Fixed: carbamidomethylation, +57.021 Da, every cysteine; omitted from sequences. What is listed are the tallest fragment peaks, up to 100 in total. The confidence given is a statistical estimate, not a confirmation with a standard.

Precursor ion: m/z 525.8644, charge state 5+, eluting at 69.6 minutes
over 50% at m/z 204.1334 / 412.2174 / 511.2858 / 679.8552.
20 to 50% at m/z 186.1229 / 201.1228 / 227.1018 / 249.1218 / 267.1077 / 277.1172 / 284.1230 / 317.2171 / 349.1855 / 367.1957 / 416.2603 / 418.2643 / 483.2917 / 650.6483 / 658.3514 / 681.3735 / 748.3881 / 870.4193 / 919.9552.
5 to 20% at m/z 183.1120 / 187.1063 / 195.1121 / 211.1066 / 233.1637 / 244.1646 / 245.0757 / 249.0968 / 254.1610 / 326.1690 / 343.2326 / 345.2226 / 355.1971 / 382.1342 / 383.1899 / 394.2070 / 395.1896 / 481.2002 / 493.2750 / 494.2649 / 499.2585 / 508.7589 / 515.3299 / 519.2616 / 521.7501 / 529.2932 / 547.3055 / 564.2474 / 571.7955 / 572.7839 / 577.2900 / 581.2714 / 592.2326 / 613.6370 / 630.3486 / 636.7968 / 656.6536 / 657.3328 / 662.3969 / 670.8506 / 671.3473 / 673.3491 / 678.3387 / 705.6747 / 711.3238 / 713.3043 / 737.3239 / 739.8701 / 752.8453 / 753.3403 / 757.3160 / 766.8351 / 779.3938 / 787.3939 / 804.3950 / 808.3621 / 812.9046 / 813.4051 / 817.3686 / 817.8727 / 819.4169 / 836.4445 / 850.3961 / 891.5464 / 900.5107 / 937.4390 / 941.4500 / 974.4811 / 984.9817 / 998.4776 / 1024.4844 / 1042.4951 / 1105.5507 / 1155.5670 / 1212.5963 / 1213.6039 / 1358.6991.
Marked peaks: 204.1334 (y2 +GK), 317.2171 (y3 +L), 418.2643 (y4 +T), 547.3055 (y5 +E), 779.3938 (y7 +TM), 1105.5507 (y10 +PQT), 1358.6991 (y12 +PR), 679.8552 (y12++), 748.3881 (y13++ +H), 499.2585 (y13+++), 812.9046 (y14++ +E), 870.4193 (y15++ +D), 919.9552 (y16++ +V), 613.6370 (y16+++), 656.6536 (y17+++ +E), 705.6747 (y18+++ +F), 186.1229 (b2 +KG), 412.2174 (b4 +PE), 511.2858 (b5 +V), 658.3514 (b6 +F), 787.3939 (b7 +E), 974.4811 (b17++), 187.1063 (y2-NH3), 201.1228 (y4-NH3++), 529.2932 (y5-H2O), 670.8506 (y12-H2O++), 671.3473 (y12-NH3++), 739.8701 (y13-NH3++), 804.3950 (y14-NH3++), 395.1896 (b4-NH3), 493.2750 (b5-H2O), 483.2917 (a5), 227.1018 (internal PE), 245.0757 (internal DE), 249.0968 (internal EH-H2O), 249.1218 (internal FE-CO), 254.1610 (internal PR), 267.1077 (internal EH), 277.1172 (internal FE), 284.1230 (internal GPE), 326.1690 (internal PEV), 382.1342 (internal DEH), 383.1899 (internal GPEV), 481.2002 (internal VDEH), 813.4051 (y14++ M+1)
Plausible peptides: {"KGPEVFEVDEHPRPQTTMETLGK": "99%"}
Precursor error: -1.8 ppm
Cleavages seen: 16 of 22
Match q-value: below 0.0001
Neutral mass: 2624.286 Da

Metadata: Taxon: Mytilus edulis. Experimental condition: material: digestive gland mitochondria; extract: phosphoprotein enrichment; treatment: hypoxia-reoxygenation (10 min anoxia, 15 min reoxygenation). The protease used was trypsin. Spectra from Q Exactive.